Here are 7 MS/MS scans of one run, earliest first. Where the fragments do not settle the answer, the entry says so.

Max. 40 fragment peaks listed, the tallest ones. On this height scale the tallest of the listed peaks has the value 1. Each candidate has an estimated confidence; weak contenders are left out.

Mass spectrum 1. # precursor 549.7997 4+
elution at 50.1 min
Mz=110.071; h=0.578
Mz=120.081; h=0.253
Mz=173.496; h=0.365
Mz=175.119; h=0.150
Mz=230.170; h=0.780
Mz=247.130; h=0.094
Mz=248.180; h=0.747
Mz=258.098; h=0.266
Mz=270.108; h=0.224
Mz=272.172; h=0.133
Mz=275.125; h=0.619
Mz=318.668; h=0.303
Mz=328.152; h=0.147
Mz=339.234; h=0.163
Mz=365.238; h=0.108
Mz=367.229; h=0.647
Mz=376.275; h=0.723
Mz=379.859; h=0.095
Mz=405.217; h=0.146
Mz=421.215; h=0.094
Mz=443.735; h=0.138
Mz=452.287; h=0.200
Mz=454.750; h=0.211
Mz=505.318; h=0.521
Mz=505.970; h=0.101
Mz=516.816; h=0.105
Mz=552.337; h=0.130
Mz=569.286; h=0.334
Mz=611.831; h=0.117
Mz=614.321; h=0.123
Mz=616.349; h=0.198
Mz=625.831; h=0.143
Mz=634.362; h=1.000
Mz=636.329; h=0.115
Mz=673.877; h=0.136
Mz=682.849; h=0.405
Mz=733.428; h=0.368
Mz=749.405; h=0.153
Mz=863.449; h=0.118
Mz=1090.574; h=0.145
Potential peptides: {"[TMT6plex]-HHAAYVN[Deamidated]NLNVVEEK[TMT6plex]": 0.50, "[TMT6plex]-HHAAYVNN[Deamidated]LNVVEEK[TMT6plex]": 0.45}
Peak annotations, assuming the first:
110.071	immonium H
230.170	tag ion
339.234	a1
367.229	b1
376.275	y1
379.859	b8(3+)
405.217	b5(2+)
454.750	b6(2+)
505.318	y2
569.286	b8(2+)
616.349	y3-18
625.831	b9(2+)
634.362	y3
682.849	b10(2+)
733.428	y4

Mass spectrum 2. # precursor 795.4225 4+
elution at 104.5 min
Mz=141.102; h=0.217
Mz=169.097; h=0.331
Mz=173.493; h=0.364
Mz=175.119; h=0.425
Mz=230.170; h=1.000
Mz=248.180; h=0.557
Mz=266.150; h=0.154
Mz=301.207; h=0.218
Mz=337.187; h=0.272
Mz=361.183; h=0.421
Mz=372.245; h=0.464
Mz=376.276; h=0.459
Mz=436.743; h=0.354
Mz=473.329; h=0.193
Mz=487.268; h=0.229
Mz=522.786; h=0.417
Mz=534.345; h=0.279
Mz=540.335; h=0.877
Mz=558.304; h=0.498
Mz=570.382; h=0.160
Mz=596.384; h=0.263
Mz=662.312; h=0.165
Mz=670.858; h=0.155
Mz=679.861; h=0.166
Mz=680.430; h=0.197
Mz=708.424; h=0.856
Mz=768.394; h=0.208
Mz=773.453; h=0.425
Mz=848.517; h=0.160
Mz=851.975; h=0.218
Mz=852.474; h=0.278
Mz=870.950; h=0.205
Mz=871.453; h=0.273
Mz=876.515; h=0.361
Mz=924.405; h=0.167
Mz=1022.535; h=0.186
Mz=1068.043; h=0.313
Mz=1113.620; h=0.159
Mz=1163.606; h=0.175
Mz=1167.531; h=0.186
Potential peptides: {"[TMT6plex]-AAPAPAPAPAPAPEPPK[TMT6plex]EPEFDASK[TMT6plex] plus a calcium ion in place of two protons (+37.947 Da), site not determined": 0.40}
Peak annotations:
230.170	tag ion
266.150	int(PAP)
301.207	b1
337.187	int(APAP)
372.245	b2
376.276	y1
534.345	y3
540.335	b4
680.430	a6
708.424	b6
768.394	y17(3+)
848.517	a8
851.975	y11(2+)
852.474	y11(2+) M+1
876.515	b8
1022.535	y7
1068.043	y15(2+)

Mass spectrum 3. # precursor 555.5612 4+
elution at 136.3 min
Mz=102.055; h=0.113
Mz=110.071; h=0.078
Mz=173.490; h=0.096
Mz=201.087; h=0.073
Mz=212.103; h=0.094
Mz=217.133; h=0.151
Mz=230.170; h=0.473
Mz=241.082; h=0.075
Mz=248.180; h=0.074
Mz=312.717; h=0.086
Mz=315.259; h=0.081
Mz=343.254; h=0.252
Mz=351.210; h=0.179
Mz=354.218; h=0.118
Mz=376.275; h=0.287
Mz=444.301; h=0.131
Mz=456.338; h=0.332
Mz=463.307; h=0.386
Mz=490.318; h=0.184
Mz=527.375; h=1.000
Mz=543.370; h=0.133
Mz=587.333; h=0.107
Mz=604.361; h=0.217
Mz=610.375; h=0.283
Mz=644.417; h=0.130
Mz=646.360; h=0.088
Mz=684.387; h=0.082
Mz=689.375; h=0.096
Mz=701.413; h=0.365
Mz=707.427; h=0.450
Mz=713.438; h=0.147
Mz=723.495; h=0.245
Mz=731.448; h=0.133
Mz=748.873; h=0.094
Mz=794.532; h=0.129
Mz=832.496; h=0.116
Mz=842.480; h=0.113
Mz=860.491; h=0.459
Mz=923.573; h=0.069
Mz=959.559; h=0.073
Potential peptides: {"[TMT6plex]-LIAPVAEEETTIPNNK[TMT6plex] plus a sodium ion in place of a proton (+21.982 Da), site not determined": 0.90}
Peak annotations:
102.055	immonium E
201.087	int(AE)
212.103	int(PN)
230.170	tag ion
315.259	a1
343.254	b1
351.210	y4(2+)
376.275	y1
456.338	b2
490.318	y2
527.375	b3
587.333	y3-17
604.361	y3
684.387	y4-17
701.413	y4
723.495	b5
748.873	y11(2+)
794.532	b6
923.573	b7

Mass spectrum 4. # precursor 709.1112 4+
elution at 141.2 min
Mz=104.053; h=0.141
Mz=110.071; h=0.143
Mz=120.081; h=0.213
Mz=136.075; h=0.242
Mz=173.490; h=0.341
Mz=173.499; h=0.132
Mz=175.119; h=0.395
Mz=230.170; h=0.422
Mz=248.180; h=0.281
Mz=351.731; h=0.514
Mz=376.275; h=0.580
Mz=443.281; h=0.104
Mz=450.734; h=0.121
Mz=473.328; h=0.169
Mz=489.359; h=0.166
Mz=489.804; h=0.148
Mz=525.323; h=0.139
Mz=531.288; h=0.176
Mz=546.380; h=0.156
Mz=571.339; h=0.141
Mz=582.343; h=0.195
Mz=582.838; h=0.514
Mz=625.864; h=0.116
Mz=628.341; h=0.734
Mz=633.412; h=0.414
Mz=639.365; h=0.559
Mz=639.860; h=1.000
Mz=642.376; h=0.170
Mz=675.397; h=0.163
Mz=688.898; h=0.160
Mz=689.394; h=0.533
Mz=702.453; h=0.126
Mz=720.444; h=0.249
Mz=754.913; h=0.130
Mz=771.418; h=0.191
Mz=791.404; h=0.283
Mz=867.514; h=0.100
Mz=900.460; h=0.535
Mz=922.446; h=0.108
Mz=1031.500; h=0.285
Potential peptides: {"[TMT6plex]-K[TMT6plex]DLYAN[Deamidated]NVMSGGTTMYPGIADR": 0.60, "[TMT6plex]-K[TMT6plex]DLYANN[Deamidated]VMSGGTTMYPGIADR": 0.35}
Peak annotations, assuming the first:
104.053	immonium M
136.075	immonium Y
175.119	y1
230.170	tag ion
351.731	b2(2+)
489.804	b4(2+)
525.323	b5(2+)
531.288	y5
582.838	b6(2+)
628.341	y6
639.860	b7(2+)
689.394	b8(2+)
702.453	b2
754.913	b9(2+)
791.404	y7
922.446	y8

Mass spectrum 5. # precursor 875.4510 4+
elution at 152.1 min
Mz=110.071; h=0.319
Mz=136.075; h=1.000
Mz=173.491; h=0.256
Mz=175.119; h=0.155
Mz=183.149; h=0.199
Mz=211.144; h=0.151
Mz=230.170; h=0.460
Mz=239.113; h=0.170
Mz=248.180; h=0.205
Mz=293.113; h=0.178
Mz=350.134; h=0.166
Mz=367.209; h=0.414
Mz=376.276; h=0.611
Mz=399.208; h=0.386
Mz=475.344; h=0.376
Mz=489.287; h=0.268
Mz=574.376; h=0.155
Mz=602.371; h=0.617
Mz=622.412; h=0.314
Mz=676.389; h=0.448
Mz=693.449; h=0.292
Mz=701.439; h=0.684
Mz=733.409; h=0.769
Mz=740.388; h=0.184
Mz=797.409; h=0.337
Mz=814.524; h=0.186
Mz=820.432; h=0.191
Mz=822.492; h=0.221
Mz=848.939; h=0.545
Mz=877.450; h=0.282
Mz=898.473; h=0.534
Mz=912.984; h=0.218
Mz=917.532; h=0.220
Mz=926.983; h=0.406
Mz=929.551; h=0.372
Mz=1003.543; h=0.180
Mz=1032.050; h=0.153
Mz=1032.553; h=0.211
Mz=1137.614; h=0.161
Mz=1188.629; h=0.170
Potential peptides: {"[TMT6plex]-TTGIVLDSGDGVTHNVPIYEGYALPH[Carbamidomethyl]AIM[Oxidation]R": 0.30}
Peak annotations:
110.071	immonium H
136.075	immonium Y
175.119	y1
183.149	int(PI-28)
211.144	int(PI)
230.170	tag ion
239.113	int(TH)
293.113	int(YE)
350.134	int(YEG)
367.209	y6-64(2+)
399.208	y6(2+)
489.287	b3
574.376	a4
602.371	b4
701.439	b5
733.409	y6-64
797.409	y6
814.524	b6
848.939	b15(2+)
898.473	b16(2+)
917.532	y8-64
929.551	b7
1003.543	b18(2+)
1137.614	y10-64
1188.629	b10

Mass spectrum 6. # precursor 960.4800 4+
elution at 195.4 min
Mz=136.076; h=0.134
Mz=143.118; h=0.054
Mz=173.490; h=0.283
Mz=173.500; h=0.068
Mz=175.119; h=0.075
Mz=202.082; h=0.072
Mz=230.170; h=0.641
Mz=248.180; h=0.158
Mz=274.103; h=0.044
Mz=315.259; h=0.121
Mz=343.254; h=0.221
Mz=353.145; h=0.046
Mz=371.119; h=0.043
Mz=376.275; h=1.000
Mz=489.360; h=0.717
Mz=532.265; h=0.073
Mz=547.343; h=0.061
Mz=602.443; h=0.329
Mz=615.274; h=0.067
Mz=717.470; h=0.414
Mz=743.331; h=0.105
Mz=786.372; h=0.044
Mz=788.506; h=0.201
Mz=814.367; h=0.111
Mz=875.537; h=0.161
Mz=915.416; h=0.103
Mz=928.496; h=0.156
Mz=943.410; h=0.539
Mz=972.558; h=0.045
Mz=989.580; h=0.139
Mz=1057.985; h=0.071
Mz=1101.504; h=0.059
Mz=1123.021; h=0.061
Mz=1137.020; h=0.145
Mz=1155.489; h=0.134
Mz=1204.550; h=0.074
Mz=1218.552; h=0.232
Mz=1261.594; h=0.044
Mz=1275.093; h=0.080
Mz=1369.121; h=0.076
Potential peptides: {"[TMT6plex]-QREEQAEPDGTEEADK[Lactyl]SAYLMGLNSADLLK[TMT6plex]": 0.35}
Peak annotations:
136.076	immonium Y
202.082	int(NS)
230.170	tag ion
274.103	int(DGT)
376.275	y1
489.360	y2
602.443	y3
717.470	y4
788.506	y5
875.537	y6
972.558	y7-17
989.580	y7
1057.985	b16(2+)
1101.504	b17(2+)
1137.020	b18(2+)
1218.552	b19(2+)
1275.093	b20(2+)
1369.121	b22(2+)

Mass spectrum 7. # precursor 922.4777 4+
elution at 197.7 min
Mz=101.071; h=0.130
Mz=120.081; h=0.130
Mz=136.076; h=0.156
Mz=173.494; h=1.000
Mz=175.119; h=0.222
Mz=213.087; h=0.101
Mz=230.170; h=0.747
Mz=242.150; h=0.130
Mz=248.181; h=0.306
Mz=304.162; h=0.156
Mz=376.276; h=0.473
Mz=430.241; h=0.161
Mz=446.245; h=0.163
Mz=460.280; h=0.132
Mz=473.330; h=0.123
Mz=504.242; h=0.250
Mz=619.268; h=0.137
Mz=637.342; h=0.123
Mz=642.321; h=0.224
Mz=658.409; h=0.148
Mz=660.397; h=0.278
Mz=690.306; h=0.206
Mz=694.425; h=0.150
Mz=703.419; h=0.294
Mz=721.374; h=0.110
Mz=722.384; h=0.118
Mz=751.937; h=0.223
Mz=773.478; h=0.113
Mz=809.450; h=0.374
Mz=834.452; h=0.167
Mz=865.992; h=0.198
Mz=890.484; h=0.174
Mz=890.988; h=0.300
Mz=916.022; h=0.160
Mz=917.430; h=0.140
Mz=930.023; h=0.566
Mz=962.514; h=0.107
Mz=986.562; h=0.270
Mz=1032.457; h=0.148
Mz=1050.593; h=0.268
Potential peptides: {"[TMT6plex]-MVSLLQEK[TMT6plex]N[Deamidated]DLQLQVQAEQDNLADAEER": 0.90, "[TMT6plex]-MVSLLQ[Deamidated]EK[TMT6plex]NDLQLQVQAEQDNLADAEER": 0.05}
Elemental formula: C150[13C]8H262N40[15N]2O56S
Peak annotations, assuming the first:
101.071	immonium Q
175.119	y1
230.170	tag ion
242.150	int(LQ)
304.162	y2
460.280	b2
504.242	y4
619.268	y5
660.397	b4
690.306	y6
694.425	b8(2+)
751.937	b9(2+)
773.478	b5
809.450	b10(2+)
865.992	b11(2+)
917.430	y8
930.023	b12(2+)
986.562	b13(2+)
1032.457	y9
1050.593	b14(2+)

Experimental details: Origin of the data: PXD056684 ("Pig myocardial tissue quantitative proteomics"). Source organism: Sus scrofa domesticus. Protease: trypsin. The mass spectrometer used was Orbitrap Fusion, with HCD as the fragmentation method.